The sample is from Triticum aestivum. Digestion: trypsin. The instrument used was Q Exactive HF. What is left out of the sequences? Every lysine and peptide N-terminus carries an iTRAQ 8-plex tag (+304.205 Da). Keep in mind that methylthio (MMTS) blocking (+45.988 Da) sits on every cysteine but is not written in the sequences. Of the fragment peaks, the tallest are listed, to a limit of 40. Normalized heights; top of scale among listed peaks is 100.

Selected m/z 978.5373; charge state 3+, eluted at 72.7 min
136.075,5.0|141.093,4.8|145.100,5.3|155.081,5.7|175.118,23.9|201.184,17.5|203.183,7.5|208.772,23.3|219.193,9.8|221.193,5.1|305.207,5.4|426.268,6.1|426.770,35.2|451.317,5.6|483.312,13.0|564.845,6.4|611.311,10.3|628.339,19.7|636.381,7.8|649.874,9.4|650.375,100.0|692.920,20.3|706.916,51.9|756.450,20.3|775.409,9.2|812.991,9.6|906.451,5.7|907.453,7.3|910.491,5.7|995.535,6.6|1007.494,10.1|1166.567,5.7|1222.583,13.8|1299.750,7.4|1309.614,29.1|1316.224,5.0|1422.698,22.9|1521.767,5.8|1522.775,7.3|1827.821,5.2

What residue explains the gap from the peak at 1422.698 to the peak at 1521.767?
The gap comes to 99.069. The residue that fits is valine (V), residue mass 99.068.

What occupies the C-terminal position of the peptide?
Arginine, written R.

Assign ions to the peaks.
650.375 -> b(6)++, 706.916 -> b(7)++, 426.770 -> b(2)++, 1309.614 -> y(13), 175.118 -> y(1), 1422.698 -> y(14), 756.450 -> b(8)++, 628.339 -> y(6), 1222.583 -> y(12), 483.312 -> b(3)++, 611.311 -> y(6)-NH3, 1007.494 -> y(9), 812.991 -> b(9)++, 775.409 -> y(7), 1299.750 -> b(6), 1522.775 -> y(15) 13C, 564.845 -> b(4)++, 1521.767 -> y(15), 906.451 -> y(8), 155.081 -> internal PG, 136.075 -> immonium Y

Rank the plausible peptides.
KDLYGNIVLSGGTTMFPGIADR (prob. 99%)